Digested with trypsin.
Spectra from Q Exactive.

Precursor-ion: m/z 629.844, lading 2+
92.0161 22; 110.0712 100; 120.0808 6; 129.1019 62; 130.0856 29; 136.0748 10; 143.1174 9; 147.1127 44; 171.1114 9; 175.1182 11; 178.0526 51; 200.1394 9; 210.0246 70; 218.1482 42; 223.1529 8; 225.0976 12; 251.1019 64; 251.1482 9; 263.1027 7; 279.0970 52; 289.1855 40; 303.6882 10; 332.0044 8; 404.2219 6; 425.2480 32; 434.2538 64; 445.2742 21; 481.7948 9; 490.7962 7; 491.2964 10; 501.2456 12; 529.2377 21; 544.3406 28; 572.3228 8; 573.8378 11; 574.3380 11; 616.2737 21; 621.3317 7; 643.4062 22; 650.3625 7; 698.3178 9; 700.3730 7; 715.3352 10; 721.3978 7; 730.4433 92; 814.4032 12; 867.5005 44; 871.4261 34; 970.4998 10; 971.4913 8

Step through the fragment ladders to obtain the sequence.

Precursor: m/z 629.844; charge: 2+; neutral mass: 1257.673 Da.

The y series goes from the C-terminus, and its starting value is water plus a proton (19.018):
y1 147.1127: +128.0949 = K
y2 218.1482: +71.0355 = A
y3 289.1855: +71.0373 = A
y? 445.2742: +156.0887 = perhaps R, or G + V (order unknown)
y? 544.3406: +99.0664 = V
y? 643.4062: +99.0656 = V
y? 730.4433: +87.0371 = S
y? 867.5005: +137.0572 = H
Delta mass, final y ion to intact peptide (MH+): 391.18 = a stretch that the mass alone does not identify

b ions in order from the N-terminus, measured from a proton (1.007):
b2 279.0970: +278.0897 = perhaps D + Y, or F + M, or M + M(+15.99) (order unknown)
b4 529.2377: +250.1407 = perhaps H + L/I (order unknown)
b5 616.2737: +87.0360 = S
b6 715.3352: +99.0615 = V
b7 814.4032: +99.0680 = V
b8 871.4261: +57.0229 = G
b9 970.4998: +99.0737 = V
Remainder from the last b ion to MH+ minus water: 270.17 = a stretch that the mass alone does not identify

Between the cleavages of b 279.0970 and y 867.5005, by the precursor mass: 113.09 = L/I

Result: [278.0897]LHSVVGVAAK, incomplete where a mass is shown. I and L are not distinguished.

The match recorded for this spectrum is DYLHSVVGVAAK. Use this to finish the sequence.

- DY: calculated 278.090, observed 278.0897
The peptide's calculated mass is 1257.672 Da.

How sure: 99%
Marked peaks: imm(H) 110.0712; y8 730.4433; a2 251.1019; y9²⁺ 434.2538; y1-H2O 129.1019; b2 279.0970; y1 147.1127; y9 867.5005; y2 218.1482; y3 289.1855; b8 871.4261; y9-H2O²⁺ 425.2480; y1-NH3 130.0856; y6 544.3406; y7 643.4062; y5 445.2742; b5 616.2737; b4 529.2377; a4 501.2456; int(HS) 225.0976; b7 814.4032; b9 970.4998; b6 715.3352; imm(Y) 136.0748; y2-H2O 200.1394; int(VA-CO) 143.1174; y10-H2O²⁺ 481.7948; int(LH) 251.1482; int(VA) 171.1114; int(LH-CO) 223.1529; y11²⁺ 572.3228; y10²⁺ 490.7962; precursor-NH3²⁺ 621.3317